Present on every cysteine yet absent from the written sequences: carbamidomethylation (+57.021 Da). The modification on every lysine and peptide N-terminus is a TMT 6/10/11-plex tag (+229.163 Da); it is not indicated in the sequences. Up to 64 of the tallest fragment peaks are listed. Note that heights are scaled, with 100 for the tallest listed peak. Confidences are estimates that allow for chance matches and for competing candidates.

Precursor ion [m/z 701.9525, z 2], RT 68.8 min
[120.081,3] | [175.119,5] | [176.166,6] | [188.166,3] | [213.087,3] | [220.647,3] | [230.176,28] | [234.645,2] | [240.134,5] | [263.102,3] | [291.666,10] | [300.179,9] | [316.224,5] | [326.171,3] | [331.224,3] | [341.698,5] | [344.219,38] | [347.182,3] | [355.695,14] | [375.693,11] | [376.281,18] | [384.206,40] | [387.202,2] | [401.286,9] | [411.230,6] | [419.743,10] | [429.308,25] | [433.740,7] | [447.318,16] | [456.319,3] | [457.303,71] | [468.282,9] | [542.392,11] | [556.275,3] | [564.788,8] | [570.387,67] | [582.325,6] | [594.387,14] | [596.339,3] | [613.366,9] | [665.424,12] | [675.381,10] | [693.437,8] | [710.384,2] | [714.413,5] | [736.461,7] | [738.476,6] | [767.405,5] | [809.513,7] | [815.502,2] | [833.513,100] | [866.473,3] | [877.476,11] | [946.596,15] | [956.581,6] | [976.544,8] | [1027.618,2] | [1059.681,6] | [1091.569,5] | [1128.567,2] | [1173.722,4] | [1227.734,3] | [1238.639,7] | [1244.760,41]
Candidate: NLLPAAFAK (0.99)
Modifications: only the fixed ones
Chemical formula: C61[13C]8H113N13[15N]2O15
Calculated mass: 1401.8750 Da
Mass error: +11.0 ppm
Share of listed intensity explained: 57%
Bonds covered: 8 of 8
Protein's organism: Escherichia coli
Identified fragments:
| m/z | ion |
|---|---|
| 376.281 | y1 |
| 447.318 | y2 |
| 594.387 | y3 |
| 665.424 | y4 |
| 736.461 | y5 |
| 833.513 | y6 |
| 946.596 | y7 |
| 1059.681 | y8 |
| 344.219 | b1 |
| 457.303 | b2 |
| 570.387 | b3 |
| 738.476 | b5 |
| 809.513 | b6 |
| 956.581 | b7 |
| 1027.618 | b8 |
| 316.224 | a1 |
| 429.308 | a2 |
| 542.392 | a3 |
| 693.437 | parent-17^2 |
| 240.134 | internal PAA |
| 387.202 | internal PAAF |
| 120.081 | immonium F |
Likely interfering peptide: THNQGVFDVYTPDILR, charge 3, m/z 702.04; its peaks: y1 175.119, y3 401.286, b2 468.282, b3 582.325, b4 710.384, b5 767.405, b6 866.473, b8 1128.567

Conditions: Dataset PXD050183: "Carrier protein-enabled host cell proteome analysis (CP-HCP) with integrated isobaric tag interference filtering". Sample source (organism): Escherichia coli. Conditions of this sample: strain: DH5-alpha; material: cell lysate digest; medium: LB broth. The proteins had been digested by trypsin. Setup: Orbitrap Fusion, HCD.